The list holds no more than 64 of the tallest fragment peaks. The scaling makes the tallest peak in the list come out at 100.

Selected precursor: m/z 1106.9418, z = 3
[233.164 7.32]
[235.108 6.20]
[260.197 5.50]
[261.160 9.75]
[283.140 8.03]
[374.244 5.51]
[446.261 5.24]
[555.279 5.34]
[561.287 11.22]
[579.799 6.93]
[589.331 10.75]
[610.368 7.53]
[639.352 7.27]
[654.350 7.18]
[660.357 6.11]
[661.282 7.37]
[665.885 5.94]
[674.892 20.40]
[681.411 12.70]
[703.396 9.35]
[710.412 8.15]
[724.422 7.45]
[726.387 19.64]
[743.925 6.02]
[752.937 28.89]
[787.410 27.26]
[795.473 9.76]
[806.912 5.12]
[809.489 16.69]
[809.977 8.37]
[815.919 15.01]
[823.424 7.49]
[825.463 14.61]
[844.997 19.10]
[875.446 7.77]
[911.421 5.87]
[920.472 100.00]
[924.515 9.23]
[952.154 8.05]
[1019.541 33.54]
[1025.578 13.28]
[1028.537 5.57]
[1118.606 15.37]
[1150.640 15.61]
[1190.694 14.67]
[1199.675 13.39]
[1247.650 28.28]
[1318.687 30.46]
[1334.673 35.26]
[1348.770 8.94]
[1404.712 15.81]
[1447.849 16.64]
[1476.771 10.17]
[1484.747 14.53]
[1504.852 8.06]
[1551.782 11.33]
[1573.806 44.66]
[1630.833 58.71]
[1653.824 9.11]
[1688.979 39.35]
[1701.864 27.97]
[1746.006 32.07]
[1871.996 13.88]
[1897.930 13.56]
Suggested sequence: LFIVHAKPNAVSAVGLAGPGTAEVVPYVDADLK - 0.99
Formula: C153H244N38O44
Explained intensity: 72%
Bonds covered: 22 of 32
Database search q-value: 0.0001
Order not fixed by the main ion series: L1-F2, V4-H5, K7-V11, S12-A13, G20-T21, A30-D31, L32-K33
Marked peaks:
[233.164 7.32] "a2"
[235.108 6.20] "?"
[260.197 5.50] "y2"
[261.160 9.75] "b2"
[283.140 8.03] "internal PNA"
[374.244 5.51] "b3"
[446.261 5.24] "y4"
[555.279 5.34] "internal PGTAEV"
[561.287 11.22] "y5"
[579.799 6.93] "?"
[589.331 10.75] "?"
[610.368 7.53] "b5"
[639.352 7.27] "?"
[654.350 7.18] "?"
[660.357 6.11] "y6"
[661.282 7.37] "internal PYVDAD"
[665.885 5.94] "b13-H2O++"
[674.892 20.40] "b13++"
[681.411 12.70] "b6"
[703.396 9.35] "?"
[710.412 8.15] "?"
[724.422 7.45] "b14++"
[726.387 19.64] "?"
[743.925 6.02] "b15-H2O++"
[752.937 28.89] "b15++"
[787.410 27.26] "y15++"
[795.473 9.76] "?"
[806.912 5.12] "y16-H2O++"
[809.489 16.69] "?"
[809.977 8.37] "?"
[815.919 15.01] "y16++"
[823.424 7.49] "y7"
[825.463 14.61] "?"
[844.997 19.10] "b17++"
[875.446 7.77] "?"
[911.421 5.87] "?"
[920.472 100.00] "y8"
[924.515 9.23] "?"
[952.154 8.05] "?"
[1019.541 33.54] "y9"
[1025.578 13.28] "?"
[1028.537 5.57] "?"
[1118.606 15.37] "y10"
[1150.640 15.61] "b24++"
[1190.694 14.67] "b11"
[1199.675 13.39] "?"
[1247.650 28.28] "y11"
[1318.687 30.46] "y12"
[1334.673 35.26] "?"
[1348.770 8.94] "b13"
[1404.712 15.81] "?"
[1447.849 16.64] "b14"
[1476.771 10.17] "y14"
[1484.747 14.53] "?"
[1504.852 8.06] "b15"
[1551.782 11.33] "?"
[1573.806 44.66] "y15"
[1630.833 58.71] "y16"
[1653.824 9.11] "?"
[1688.979 39.35] "b17"
[1701.864 27.97] "y17"
[1746.006 32.07] "b18"
[1871.996 13.88] "y19"
[1897.930 13.56] "?"

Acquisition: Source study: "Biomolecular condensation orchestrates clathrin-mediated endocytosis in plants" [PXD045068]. Sample species: Arabidopsis thaliana. Proteolysis was carried out with trypsin. The instrument in this experiment was Q Exactive.